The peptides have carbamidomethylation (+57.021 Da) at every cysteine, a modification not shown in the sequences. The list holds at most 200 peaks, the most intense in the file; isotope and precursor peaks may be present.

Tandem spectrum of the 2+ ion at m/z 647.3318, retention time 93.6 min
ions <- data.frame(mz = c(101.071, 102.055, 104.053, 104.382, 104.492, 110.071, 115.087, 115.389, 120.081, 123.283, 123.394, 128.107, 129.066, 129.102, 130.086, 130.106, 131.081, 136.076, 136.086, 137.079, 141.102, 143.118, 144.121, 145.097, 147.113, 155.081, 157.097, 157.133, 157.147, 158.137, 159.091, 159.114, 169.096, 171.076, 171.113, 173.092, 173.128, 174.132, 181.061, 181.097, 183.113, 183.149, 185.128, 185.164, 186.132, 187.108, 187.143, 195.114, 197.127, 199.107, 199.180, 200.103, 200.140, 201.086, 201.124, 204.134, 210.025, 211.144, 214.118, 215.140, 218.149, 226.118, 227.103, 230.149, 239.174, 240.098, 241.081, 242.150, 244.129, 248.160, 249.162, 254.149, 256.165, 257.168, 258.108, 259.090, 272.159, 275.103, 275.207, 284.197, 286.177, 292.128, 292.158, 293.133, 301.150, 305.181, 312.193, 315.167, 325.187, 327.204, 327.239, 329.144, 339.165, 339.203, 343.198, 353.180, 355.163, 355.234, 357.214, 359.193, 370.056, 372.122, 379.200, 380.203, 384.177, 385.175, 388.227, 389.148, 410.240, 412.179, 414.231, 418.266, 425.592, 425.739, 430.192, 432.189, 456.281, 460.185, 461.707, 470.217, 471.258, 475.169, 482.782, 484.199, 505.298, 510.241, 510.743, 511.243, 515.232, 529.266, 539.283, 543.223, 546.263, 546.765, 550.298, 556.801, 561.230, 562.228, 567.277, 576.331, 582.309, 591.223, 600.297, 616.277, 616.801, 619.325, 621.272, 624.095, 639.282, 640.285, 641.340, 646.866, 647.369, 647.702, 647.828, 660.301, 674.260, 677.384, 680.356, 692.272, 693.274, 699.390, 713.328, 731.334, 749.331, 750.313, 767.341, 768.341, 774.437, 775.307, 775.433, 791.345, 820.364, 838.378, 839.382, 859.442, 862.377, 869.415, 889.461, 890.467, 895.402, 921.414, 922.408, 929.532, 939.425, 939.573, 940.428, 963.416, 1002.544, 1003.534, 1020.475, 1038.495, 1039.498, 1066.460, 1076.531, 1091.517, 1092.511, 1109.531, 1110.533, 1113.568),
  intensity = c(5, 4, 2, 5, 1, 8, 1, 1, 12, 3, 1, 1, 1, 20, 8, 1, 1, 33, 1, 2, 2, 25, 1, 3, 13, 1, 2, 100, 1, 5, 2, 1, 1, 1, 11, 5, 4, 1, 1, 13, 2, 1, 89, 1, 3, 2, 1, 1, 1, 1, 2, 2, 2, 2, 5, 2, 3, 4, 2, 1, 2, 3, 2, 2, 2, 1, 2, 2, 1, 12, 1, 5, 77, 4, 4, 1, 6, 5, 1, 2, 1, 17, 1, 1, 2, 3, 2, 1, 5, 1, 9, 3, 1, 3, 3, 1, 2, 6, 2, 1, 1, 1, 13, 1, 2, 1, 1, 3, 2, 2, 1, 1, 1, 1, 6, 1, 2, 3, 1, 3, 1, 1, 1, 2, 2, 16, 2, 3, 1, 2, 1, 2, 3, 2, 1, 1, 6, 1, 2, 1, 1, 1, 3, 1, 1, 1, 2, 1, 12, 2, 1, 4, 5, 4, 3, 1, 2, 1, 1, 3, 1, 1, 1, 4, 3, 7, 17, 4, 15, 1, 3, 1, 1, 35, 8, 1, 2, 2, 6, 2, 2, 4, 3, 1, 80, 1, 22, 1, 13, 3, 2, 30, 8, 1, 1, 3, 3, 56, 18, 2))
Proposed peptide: AIAVTAQEMMTK [firm]
Mods: none
Formula: C54H96N14O18S2
Calculated mass: 1292.6468 Da
Intensity explained: 71%
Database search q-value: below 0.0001
From protein: Talin-2 (TLN2, Q9Y4G6)
Protein positions: 1864-1875
Species: Homo sapiens
Explained peaks:
a2: 157.13
b2: 185.13
y8: 939.43
b3: 256.17
y10: 1109.53
y7: 838.38
y9: 1038.50
int(AV-CO): 143.12
y8 isotope: 940.43
y1-H2O: 129.10
y10 isotope: 1110.53
y6: 767.34
y4: 510.24
y1: 147.11
y3: 379.20
y2: 248.16
y5: 639.28
int(AV): 171.11
a4: 327.24
y9 isotope: 1039.50
y7 isotope: 839.38
y1-NH3: 130.09
y6-NH3: 750.31
int(AVT): 272.16
int(TAQE): 430.19
b4: 355.23
Imm-Q: 101.07
a2 isotope: 158.14
int(TA): 173.09
int(AVT-H2O): 254.15
int(VT): 201.12
b3 isotope: 257.17
y8-H2O: 921.41
int(QE): 258.11
y6 isotope: 768.34
Imm-E: 102.06
int(VT-CO): 173.13
int(TA-CO): 145.10
y10-H2O: 1091.52
y10-H2O++: 546.26
y6-H2O: 749.33
y10-H2O isotope: 1092.51
int(QEM): 389.15
int(AQEM): 460.19
int(AQE): 329.14
y8++: 470.22
b2 isotope: 186.13
int(AVTA): 343.20
y4 isotope: 511.24
b5: 456.28
int(IAV): 284.20
int(AQ): 200.10
y5 isotope: 640.29
y9-H2O: 1020.48
int(TAQ): 301.15
y10-H2O++ isotope: 546.77
y2-H2O: 230.15
int(VT-H2O): 183.11
y6++: 384.18
y5-H2O: 621.27
Imm-M: 104.05
y7-H2O: 820.36
y3 isotope: 380.20
int(AV-CO) isotope: 144.12
int(TA-H2O): 155.08
int(QE-H2O): 240.10
y1-H2O isotope: 130.11
y8-NH3++: 461.71
y2 isotope: 249.16
int(VT-CO) isotope: 174.13

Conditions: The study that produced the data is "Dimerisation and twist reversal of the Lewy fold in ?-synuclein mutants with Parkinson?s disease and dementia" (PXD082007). Derived from Homo sapiens. Protein digestion was performed with trypsin. Fragmented by HCD.